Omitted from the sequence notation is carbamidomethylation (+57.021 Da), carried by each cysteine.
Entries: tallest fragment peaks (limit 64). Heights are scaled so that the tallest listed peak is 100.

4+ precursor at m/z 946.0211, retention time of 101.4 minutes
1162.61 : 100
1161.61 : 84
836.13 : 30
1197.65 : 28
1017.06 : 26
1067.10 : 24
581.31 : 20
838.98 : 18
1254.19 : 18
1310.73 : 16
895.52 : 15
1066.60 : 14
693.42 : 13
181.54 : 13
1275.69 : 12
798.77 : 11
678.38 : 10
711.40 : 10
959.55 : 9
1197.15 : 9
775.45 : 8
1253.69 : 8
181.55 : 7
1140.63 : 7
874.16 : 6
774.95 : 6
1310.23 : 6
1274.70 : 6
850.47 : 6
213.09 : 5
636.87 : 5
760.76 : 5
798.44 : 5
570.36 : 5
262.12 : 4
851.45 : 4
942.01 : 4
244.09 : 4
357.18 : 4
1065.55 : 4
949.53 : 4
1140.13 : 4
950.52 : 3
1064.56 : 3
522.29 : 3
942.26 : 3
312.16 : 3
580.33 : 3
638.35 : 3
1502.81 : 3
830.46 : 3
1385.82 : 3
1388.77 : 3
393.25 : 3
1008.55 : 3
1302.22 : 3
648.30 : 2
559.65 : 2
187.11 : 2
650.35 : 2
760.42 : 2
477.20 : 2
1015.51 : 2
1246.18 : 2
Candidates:
1. VATGKLPINHQIIYQLQDVFN[Deamidated]LLPDVSLQEFVK [tentative, 50%]
2. VATGKLPINHQIIYQLQDVFNLLPDVSLQEFVK isolated at M+1 [doubtful, 20%]
Neutral mass: 3780.055 Da
Annotated peaks, taking the likeliest candidate: 187.11: internal-VS, 213.09: internal-PD, 244.09: internal-QD, 312.16: internal-PDV, 357.18: internal-LQD, 393.25: y3, 477.20: internal-DVFN[Deamidated], 522.29: y4, 559.65: b15^3+, 570.36: b6, 580.33: b11^2+, 581.31: y10^2+, 636.87: b12^2+, 650.35: y5, 678.38: b18^3+, 693.42: b13^2+, 711.40: b19^3+, 760.42: b20^3+, 760.76: b20^3+ iso1, 774.95: b14^2+, 775.45: b14^2+ iso1, 798.77: b21^3+, 830.46: b15-17^2+, 838.98: b15^2+, 850.47: y7, 874.16: b23^3+, 895.52: b16^2+, 949.53: y8, 959.55: b17^2+, 1008.55: b18-17^2+, 1017.06: b18^2+, 1064.56: y9, 1066.60: b19^2+, 1067.10: b19^2+ iso1, 1140.13: b20^2+, 1140.63: b20^2+ iso1, 1161.61: y10, 1197.65: b21^2+, 1254.19: b22^2+, 1274.70: y11, 1302.22: b23-17^2+, 1310.73: b23^2+, 1385.82: b13, 1502.81: y13

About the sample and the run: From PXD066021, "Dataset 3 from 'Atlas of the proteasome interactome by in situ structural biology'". The sample is from Homo sapiens. Experimental condition: strain: HCT116; material: cells; genotype: RPN11 biotin-TEV tagged knock-in; treatment: in situ SDA UV crosslinking. The peptides result from digestion with trypsin. Instrument: Orbitrap Eclipse.